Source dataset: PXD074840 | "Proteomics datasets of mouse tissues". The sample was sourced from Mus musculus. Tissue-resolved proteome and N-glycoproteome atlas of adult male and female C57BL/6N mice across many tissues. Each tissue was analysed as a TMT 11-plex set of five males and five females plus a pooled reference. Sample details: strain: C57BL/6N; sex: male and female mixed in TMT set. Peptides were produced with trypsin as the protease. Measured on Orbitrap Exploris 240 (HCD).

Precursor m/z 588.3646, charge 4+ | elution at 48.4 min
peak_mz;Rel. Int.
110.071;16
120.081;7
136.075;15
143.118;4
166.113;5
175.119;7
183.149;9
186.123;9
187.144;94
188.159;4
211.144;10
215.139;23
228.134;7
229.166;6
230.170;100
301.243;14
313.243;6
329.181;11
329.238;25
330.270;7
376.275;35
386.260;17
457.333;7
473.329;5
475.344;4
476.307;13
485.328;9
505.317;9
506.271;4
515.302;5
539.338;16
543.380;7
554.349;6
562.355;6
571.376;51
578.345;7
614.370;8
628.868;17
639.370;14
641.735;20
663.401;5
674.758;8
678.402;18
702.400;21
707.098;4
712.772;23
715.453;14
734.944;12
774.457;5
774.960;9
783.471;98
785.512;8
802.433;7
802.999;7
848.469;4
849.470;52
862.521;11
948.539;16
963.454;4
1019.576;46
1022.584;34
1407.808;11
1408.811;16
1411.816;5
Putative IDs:
#1 TLNVK[+229.1629]PLVTHRFPLEK[+229.1629]: 0.99
PTMs: a TMT 6/10/11-plex tag on K5 and a TMT 6/10/11-plex tag on K16
Theoretical neutral mass: 2349.4302 Da
Explained intensity: 58%
Backbone bonds with an ion: 12 of 15
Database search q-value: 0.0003
Protein match: Sorbitol dehydrogenase (Sord, Q64442)
Position in protein: 315-330
Precursor neutral mass: 2349.429 Da
Order not shown by the fragments: T1-L2, H10-R11, P13-L14
Annotation: 110.071 -> Imm-H | 120.081 -> Imm-F | 183.149 -> internal PL-28 | 187.144 -> a2 | 211.144 -> internal PL | 215.139 -> b2 | 228.134 -> internal LN | 230.170 -> intact tag | 329.181 -> b3 | 376.275 -> y1 | 457.333 -> internal VK[+229.1629] | 505.317 -> y2 | 571.376 -> internal NVK[+229.1629] | 578.345 -> y7^2 | 628.868 -> y8^2 | 641.735 -> y12^3 | 674.758 -> y13^3 | 678.402 -> y9^2 | 712.772 -> y14^3 | 715.453 -> y4 | 734.944 -> y10^2 | 774.960 -> y11-17^2 | 783.471 -> y11^2 | 785.512 -> b5 | 862.521 -> y5